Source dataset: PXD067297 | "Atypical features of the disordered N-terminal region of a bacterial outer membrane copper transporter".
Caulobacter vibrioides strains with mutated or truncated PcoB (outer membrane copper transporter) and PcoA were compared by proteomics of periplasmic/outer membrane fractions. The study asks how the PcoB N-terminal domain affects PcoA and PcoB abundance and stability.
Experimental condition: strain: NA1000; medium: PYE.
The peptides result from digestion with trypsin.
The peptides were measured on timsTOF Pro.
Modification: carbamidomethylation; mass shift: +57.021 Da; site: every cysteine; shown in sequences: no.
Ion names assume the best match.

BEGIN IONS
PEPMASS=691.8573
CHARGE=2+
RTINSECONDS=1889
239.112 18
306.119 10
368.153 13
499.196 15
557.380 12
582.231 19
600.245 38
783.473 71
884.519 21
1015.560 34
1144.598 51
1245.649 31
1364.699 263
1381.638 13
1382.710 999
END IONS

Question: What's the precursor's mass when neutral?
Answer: Multiplying (m/z − 1.00728) by 2 gives a neutral mass of 1381.700 Da.

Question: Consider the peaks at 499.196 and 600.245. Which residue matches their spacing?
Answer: Gap of 101.049 observed, consistent with residue mass 101.048 for threonine (T).

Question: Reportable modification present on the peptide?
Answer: Negative.

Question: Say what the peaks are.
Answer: 239.112 = b2, 368.153 = b3, 499.196 = b4, 557.380 = y5, 582.231 = b5-H2O, 600.245 = b5, 783.473 = y7, 884.519 = y8, 1015.560 = y9, 1144.598 = y10, 1245.649 = y11, 1382.710 = precursor

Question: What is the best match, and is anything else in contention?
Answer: HTEMTPEGVLLR
Posterior probability: 99%